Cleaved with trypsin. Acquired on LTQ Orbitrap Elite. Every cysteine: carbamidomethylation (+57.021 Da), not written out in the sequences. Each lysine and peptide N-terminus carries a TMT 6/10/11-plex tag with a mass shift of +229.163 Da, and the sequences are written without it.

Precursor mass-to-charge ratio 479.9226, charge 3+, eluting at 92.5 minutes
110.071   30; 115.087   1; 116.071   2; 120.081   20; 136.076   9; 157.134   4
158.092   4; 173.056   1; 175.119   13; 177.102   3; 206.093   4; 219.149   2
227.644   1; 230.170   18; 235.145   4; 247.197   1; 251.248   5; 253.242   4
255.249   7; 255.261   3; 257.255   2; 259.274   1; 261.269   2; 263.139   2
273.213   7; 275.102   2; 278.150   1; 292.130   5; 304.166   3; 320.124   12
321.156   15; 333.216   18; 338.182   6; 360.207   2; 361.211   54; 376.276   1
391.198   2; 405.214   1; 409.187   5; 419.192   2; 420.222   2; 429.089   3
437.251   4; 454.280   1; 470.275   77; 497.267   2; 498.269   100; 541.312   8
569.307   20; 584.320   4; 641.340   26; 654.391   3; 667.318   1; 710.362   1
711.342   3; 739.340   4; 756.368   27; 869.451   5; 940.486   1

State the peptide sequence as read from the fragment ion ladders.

Precursor at m/z 479.9226 and 3+, hence neutral mass 1436.746 Da.

Beginning at water plus a proton (19.018), read the y ions from the C-terminus:
y1 175.119: +156.101 = R
y2 338.182: +163.063 = Y
y3 437.251: +99.069 = V
y4 584.320: +147.069 = F
y5 641.340: +57.020 = G
y6 756.368: +115.028 = possibly D
y7 869.451: +113.083 = L/I
y8 940.486: +71.035 = A
Mass difference, last y ion to MH+: 497.27 = a gap (could be H + M, after taking off the terminal +229.16, in either order)

Reading the b ions from the N-terminus, with a proton (1.007) as the start:
b1 361.211: +360.204 = M with the terminal +229.16
b2 498.269: +137.058 = H
b3 569.307: +71.038 = A

What the steps support is MHAL<gap 115.028>GFVYR; they leave the rest open. Read L as L or I.

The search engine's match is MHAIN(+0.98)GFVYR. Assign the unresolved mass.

N(+0.98) weighs 115.027, for the gap of 115.028.
Peptide mass: 1436.744 Da (calculated).

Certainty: 99%
Annotation: imm H 110.071 | imm F 120.081 | imm Y 136.076 | y1-NH3 158.092 | internal N(+0.98)G 173.056 | y1 175.119 | cleaved tag 230.170 | internal VY-CO 235.145 | internal VY 263.139 | internal GFV 304.166 | internal N(+0.98)GF 320.124 | y2-NH3 321.156 | a1 333.216 | y2 338.182 | b1 361.211 | internal N(+0.98)GFV 419.192 | y3-NH3 420.222 | y3 437.251 | a2 470.275 | b2 498.269 | a3 541.312 | b3 569.307 | y4 584.320 | y5 641.340 | y6-NH3 739.340 | y6 756.368 | y7 869.451 | y8 940.486